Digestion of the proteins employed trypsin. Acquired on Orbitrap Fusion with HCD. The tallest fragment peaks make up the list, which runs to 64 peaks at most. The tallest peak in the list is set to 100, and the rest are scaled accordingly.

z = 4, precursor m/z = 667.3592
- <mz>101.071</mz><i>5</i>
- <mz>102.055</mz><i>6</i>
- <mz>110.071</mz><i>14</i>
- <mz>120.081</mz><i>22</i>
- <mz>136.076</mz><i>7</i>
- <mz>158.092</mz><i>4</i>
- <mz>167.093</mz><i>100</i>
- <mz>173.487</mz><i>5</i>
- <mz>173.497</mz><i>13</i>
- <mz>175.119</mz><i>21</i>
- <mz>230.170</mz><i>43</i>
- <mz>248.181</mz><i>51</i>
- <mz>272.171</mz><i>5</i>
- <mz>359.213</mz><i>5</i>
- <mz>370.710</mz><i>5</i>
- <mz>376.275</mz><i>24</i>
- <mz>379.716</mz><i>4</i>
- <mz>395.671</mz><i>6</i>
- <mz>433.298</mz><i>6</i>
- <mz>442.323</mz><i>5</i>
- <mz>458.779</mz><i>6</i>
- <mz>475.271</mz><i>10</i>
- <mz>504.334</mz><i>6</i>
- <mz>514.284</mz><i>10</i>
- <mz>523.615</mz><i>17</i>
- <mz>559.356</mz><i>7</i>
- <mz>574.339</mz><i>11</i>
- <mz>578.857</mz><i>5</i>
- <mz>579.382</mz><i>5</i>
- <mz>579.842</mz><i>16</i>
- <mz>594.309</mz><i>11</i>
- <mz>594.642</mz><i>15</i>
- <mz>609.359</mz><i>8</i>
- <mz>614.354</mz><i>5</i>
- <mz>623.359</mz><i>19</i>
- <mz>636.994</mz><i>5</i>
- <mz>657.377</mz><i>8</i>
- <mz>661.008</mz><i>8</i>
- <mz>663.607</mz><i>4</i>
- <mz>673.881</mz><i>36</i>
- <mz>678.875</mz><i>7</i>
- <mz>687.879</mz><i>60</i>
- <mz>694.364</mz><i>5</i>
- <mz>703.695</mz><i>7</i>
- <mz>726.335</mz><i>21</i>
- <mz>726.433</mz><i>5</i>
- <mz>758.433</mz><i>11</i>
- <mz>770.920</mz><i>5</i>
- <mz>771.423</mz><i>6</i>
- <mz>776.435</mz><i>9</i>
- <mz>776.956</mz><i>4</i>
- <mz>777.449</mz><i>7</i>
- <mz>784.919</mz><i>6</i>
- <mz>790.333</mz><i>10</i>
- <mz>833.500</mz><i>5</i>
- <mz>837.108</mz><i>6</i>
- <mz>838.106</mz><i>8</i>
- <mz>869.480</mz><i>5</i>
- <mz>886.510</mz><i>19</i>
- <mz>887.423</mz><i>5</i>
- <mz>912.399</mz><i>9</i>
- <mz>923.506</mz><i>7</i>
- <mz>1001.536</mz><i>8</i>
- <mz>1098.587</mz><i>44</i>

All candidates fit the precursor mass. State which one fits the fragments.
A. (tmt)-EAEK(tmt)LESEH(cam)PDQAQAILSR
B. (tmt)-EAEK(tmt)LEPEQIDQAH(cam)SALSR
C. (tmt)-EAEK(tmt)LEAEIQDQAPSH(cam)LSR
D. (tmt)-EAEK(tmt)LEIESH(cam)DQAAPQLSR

A, which is (tmt)-EAEK(tmt)LESEH(cam)PDQAQAILSR. Matched b and y ions: 14 for A, 4 for B, 4 for C and 4 for D.

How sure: good, 90%
Fragment assignments: 101.07 = immonium Q; 102.06 = immonium E; 110.07 = immonium H; 158.09 = y1-NH3+; 175.12 = y1+; 230.17 = intact tag; 359.21 = b1+; 458.78 = b4++; 523.62 = b9+++; 559.36 = y5+; 579.84 = b6++; 594.31 = b11+++; 594.64 = b11+++ iso1; 614.35 = b7-H2O++; 623.36 = b7++; 636.99 = b12+++; 678.88 = b8-H2O++; 687.88 = b8++; 784.92 = b9++; 869.48 = y8-NH3+; 886.51 = y8+; 1001.54 = y9+; 1098.59 = y10+